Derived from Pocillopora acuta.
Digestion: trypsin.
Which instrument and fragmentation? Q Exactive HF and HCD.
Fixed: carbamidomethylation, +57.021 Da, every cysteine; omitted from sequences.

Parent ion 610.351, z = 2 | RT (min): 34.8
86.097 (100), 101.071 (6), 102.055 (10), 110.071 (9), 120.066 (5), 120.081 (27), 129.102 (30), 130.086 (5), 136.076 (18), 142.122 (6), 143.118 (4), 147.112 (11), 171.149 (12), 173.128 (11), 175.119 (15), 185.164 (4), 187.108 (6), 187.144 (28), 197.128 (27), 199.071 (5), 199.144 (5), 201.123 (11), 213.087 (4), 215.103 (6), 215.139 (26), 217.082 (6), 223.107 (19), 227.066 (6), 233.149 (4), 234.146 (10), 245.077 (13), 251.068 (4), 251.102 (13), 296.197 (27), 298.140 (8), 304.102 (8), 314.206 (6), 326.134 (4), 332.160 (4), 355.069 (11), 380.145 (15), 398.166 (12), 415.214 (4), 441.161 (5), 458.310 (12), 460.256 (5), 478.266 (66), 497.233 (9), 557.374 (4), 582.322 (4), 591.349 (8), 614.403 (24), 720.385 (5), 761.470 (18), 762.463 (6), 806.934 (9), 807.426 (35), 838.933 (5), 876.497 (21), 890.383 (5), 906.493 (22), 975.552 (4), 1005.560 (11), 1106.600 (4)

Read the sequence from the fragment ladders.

The neutral mass of the precursor (m/z 610.351, 2+) is 1218.687 Da.

y series, C-terminal end first, starting from the mass of water plus a proton (19.018):
y1 147.112: +128.094 = K
y2 234.146: +87.034 = S
y4 478.266: +244.120 = a gap that fits F + P, or L/I + M (order open)
y5 591.349: +113.083 = L/I
y6 720.385: +129.036 = E
y7 807.426: +87.041 = S
y8 906.493: +99.067 = V
y9 1005.560: +99.067 = V
y10 1106.600: +101.040 = T
Mass difference, last y ion to MH+: 113.09 = L/I

Here is the b series, read from the N-terminus and starting from a proton (1.007):
b2 215.139: +214.132 = a gap that fits L/I + T (order open)
b3 314.206: +99.067 = V

Result: LTVVSEL<244.120>SK, incomplete where a mass is shown. Leu and Ile weigh the same, so both are written L.

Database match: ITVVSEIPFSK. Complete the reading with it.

Gap 244.120 -> PF (244.121)
Peptide mass: 1218.686 Da (calculated).

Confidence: almost certain
Annotated peaks:
mz,ion
147.112,y1
234.146,y2
478.266,y4
591.349,y5
720.385,y6
807.426,y7
906.493,y8
1005.560,y9
1106.600,y10
215.139,b2
314.206,b3
129.102,y1-H2O
130.086,y1-NH3
460.256,y4-H2O
197.128,b2-H2O
296.197,b3-H2O
187.144,a2
171.149,int(VV-CO)
173.128,int(TV-CO)
187.108,int(VS)
199.071,int(SE-H2O)
199.144,int(VV)
201.123,int(TV)
217.082,int(SE)
332.160,int(PFS)
86.097,immonium L/I
102.055,immonium E
120.081,immonium F